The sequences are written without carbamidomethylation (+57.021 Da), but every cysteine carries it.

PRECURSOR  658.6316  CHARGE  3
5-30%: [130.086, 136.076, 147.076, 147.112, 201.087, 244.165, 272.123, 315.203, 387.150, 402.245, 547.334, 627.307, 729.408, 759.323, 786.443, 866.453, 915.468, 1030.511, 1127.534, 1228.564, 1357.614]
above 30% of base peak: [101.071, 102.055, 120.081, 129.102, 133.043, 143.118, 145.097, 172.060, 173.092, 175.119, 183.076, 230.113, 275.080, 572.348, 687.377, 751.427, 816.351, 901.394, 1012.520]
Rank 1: TAGINCETCTDGFFRPK (confident, 99%)
Modified residues: only the fixed ones | Elemental formula: C83H128N24O28S2 | Matched intensity: 55% | Precursor neutral mass: 1972.873 Da | Order not fixed by the main ion series: T1-A2, C9-T10, G12-F13, F14-R15
Identified fragments: 147.112 -> y1, 244.165 -> y2, 547.334 -> y4, 751.427 -> y6, 866.453 -> y7, 1127.534 -> y9, 1228.564 -> y10, 1357.614 -> y11, 759.323 -> y12²⁺, 816.351 -> y13²⁺, 901.394 -> y15²⁺, 173.092 -> b2, 230.113 -> b3, 129.102 -> y1-H2O, 130.086 -> y1-NH3, 145.097 -> a2, 275.080 -> NC internal, 102.055 -> imm E, 120.081 -> imm F, 133.043 -> imm C(cam)

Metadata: Sample source (organism): Homo sapiens. Sample details: fraction: 05. Ion dissociation was performed by HCD.